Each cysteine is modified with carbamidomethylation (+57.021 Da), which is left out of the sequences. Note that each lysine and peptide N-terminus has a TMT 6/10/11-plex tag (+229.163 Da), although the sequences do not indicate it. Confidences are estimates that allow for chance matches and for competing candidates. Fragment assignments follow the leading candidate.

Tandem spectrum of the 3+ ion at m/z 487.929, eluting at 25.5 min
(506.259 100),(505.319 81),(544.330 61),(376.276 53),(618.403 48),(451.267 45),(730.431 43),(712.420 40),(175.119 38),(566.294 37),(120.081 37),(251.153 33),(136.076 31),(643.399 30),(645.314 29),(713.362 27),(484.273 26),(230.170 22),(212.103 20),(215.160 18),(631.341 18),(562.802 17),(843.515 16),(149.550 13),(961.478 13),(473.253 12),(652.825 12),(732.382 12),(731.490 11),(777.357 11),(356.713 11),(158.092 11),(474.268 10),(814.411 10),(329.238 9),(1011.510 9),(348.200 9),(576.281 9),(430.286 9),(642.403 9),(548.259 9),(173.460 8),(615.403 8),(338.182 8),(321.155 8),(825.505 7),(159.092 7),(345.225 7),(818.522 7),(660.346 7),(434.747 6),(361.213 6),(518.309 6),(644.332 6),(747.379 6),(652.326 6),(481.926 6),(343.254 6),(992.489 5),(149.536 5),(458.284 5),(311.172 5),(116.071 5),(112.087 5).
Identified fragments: 175.119: y1, 338.182: y2, 451.267: y3, 566.294: y4, 713.362: y5, 814.411: y6, 961.478: y7, 251.153: b2++, 1011.510: b6, 506.259: b6++, 562.802: b7++, 644.332: b8++, 158.092: y1-NH3, 321.155: y2-NH3, 484.273: b2-NH3, 631.341: b3-NH3, 732.382: b4-NH3, 481.926: precursor-H2O+++, 112.087: imm R-NH3, 120.081: imm F, 136.076: imm Y, 230.170: tag ion
Rank 1: RDFTFDLYR
Match confidence: high, 99%
Mods: only the fixed ones
Elemental formula: C65[13C]4H101N16[15N]O18
Calculated mass: 1460.7615 Da
Backbone bonds with an ion: 7 of 8
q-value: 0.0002
Protein match: Plasma serine protease inhibitor (SERPINA5, P05154)
Protein positions: 46-54
Species: Homo sapiens
Order not shown by the fragments: R1-D2

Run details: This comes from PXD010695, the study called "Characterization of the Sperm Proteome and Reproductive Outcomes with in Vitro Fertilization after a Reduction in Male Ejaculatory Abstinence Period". The origin of the sample is Homo sapiens. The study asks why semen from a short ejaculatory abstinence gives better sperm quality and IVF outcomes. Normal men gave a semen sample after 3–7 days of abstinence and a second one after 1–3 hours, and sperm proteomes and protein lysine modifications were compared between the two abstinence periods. Sample details: material: sperm from semen; clinical group: normal. For digestion, trypsin was used. The peptide ions were fragmented by HCD; the mass spectrometer was Orbitrap Fusion.